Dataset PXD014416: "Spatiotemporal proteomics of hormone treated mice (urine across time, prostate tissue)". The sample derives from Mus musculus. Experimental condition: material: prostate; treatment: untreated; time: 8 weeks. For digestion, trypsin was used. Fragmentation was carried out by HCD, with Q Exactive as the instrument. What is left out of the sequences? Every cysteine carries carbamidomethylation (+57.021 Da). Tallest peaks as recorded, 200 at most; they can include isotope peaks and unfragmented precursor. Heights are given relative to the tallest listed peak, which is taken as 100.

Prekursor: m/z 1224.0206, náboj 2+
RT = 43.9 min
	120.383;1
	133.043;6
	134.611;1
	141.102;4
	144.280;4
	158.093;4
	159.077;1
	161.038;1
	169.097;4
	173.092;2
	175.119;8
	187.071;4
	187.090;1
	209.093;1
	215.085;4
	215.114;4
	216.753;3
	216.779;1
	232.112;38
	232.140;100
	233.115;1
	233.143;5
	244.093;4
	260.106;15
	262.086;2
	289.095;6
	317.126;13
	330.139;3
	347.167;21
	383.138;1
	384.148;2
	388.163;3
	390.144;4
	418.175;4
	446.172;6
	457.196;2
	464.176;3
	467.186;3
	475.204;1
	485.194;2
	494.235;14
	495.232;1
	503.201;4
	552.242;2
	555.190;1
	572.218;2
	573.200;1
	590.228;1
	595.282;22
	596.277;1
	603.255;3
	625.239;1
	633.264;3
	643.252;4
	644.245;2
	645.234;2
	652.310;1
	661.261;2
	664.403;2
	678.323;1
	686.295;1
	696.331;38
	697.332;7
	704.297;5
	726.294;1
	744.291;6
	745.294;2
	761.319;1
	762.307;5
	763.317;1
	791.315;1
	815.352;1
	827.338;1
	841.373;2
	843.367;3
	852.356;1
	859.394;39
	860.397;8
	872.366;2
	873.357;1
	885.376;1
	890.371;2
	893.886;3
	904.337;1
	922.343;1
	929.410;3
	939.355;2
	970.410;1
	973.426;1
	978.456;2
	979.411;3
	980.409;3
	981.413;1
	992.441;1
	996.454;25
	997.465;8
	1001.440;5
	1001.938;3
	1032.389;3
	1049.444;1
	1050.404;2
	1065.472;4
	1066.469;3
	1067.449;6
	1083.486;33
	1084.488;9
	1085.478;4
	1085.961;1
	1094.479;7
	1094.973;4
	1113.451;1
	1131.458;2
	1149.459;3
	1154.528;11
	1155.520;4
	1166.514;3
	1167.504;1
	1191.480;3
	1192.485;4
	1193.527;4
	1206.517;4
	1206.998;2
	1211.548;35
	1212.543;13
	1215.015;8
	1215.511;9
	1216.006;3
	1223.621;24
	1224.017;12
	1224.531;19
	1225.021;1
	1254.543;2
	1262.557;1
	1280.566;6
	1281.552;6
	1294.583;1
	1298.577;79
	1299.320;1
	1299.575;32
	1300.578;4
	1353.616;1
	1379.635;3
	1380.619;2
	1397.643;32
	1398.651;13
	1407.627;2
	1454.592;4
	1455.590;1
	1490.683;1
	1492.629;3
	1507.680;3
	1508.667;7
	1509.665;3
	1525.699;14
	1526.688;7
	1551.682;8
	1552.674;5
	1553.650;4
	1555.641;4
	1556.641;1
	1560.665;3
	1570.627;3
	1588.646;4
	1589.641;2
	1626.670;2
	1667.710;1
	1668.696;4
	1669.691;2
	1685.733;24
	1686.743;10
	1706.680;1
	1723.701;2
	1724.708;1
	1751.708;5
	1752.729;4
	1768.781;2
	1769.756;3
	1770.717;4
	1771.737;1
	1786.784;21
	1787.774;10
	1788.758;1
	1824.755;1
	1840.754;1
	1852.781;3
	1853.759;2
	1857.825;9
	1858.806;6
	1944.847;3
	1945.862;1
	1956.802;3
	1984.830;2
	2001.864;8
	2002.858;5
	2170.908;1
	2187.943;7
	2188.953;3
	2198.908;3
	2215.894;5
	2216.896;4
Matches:
1. CVGEGSATCQVSGASHYTTFDGR (prob. 0.98)
PTMs: only the fixed ones; Theoretical neutral mass: 2446.0278 Da; Precursor mass error: -0.5 ppm; Bonds covered: 21 of 22; Source protein: Mucin-2 (Fcgbpl1, E9PVG8); Protein positions: 826-848; Observed mass: 2446.027 Da; Residues whose order the peaks leave open: C1-V2
Explained peaks:
a1 133.043
y1-NH3 158.093
int. SA 159.077
int. AT 173.092
y1 175.119
int. GE 187.071
y2-NH3 215.114
a2 232.112
y2 232.140
a2 iso1 233.115
y2 iso1 233.143
int. GEG 244.093
b2 260.106
int. TC 262.086
int. CQ 289.095
b3 317.126
y3-NH3 330.139
y3 347.167
int. CQV 388.163
int. TCQ 390.144
a4 418.175
b4 446.172
y4 494.235
b6-H2O 572.218
b6 590.228
y5 595.282
a7 633.264
b7-H2O 643.252
b7 661.261
y6-H2O 678.323
y6 696.331
y6 iso1 697.332
b8-H2O 744.291
b8-H2O iso1 745.294
b8 762.307
b8 iso1 763.317
y7-H2O 841.373
y15 2+ 843.367
y7 859.394
y7 iso1 860.397
y16-NH3 2+ 885.376
y16 2+ 893.886
b9-H2O 904.337
b9 922.343
y17 2+ 929.410
y8-H2O 978.456
y19-H2O 2+ 992.441
y8 996.454
y8 iso1 997.465
y19 2+ 1001.440
y19 2+ iso1 1001.938
b10-H2O 1032.389
b10 1050.404
y9-H2O 1065.472
y9-H2O iso1 1066.469
y9 1083.486
y9 iso1 1084.488
y21-H2O 2+ 1085.478
y21-NH3 2+ 1085.961
y21 2+ 1094.479
y21 2+ iso1 1094.973
b11-H2O 1131.458
b11 1149.459
y10 1154.528
y11-H2O 1193.527
y11 1211.548
y11 iso1 1212.543
prec-H2O 2+ 1215.015
prec-H2O 2+ iso1 1215.511
prec-H2O 2+ iso2 1216.006
prec 2+ 1224.017
y12-H2O 1280.566
y12-NH3 1281.552
y12 1298.577
y12 iso1 1299.575
y12 iso2 1300.578
y13-H2O 1379.635
y13-NH3 1380.619
y13 1397.643
y13 iso1 1398.651
y14-H2O 1507.680
y14-NH3 1508.667
y14-NH3 iso1 1509.665
y14 1525.699
b16-H2O 1570.627
b16 1588.646
b16 iso1 1589.641
y15-H2O 1667.710
y15-NH3 1668.696
y15-NH3 iso1 1669.691
y15 1685.733
y15 iso1 1686.743
b17 1751.708
y16-H2O 1768.781
y16-NH3 1769.756
y16 1786.784
y16 iso1 1787.774
a18 1824.755
b18 1852.781
y17 1857.825
y18 1944.847
y18 iso1 1945.862
y19-NH3 1984.830
y19 2001.864
y19 iso1 2002.858
y21-NH3 2170.908
y21 2187.943
y21 iso1 2188.953
b21 2215.894
b21 iso1 2216.896